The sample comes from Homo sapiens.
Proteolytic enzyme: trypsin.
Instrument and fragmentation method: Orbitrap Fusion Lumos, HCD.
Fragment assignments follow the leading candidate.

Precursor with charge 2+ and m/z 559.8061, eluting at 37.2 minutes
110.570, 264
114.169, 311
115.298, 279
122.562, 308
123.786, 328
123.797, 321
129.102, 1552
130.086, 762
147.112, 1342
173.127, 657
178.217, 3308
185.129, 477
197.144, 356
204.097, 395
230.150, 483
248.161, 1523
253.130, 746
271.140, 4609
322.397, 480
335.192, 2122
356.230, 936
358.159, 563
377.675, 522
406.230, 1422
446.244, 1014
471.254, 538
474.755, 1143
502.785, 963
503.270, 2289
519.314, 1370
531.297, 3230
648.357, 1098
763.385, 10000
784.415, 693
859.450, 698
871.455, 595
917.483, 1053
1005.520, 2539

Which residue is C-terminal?
K, that is, lysine.

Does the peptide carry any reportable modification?
Yes: a diglycine remnant of ubiquitin on K2.

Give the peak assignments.
147.112 is y1 | 248.161 is y2 | 335.192 is y3 | 406.230 is y4 | 519.314 is y5 | 648.357 is y6 | 763.385 is y7 | 1005.520 is y8 | 503.270 is y8^2 | 356.230 is b2 | 471.254 is b3 | 784.415 is b6 | 871.455 is b7 | 129.102 is y1-H2O | 130.086 is y1-NH3 | 230.150 is y2-H2O | 185.129 is internal-LA | 358.159 is internal-DEL

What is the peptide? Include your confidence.
LK[GG]DELASTK, 99%

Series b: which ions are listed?
b2, b3, b6 and b7.

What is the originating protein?
B-cell receptor-associated protein 31 (BCAP31, P51572), residues 191 to 199.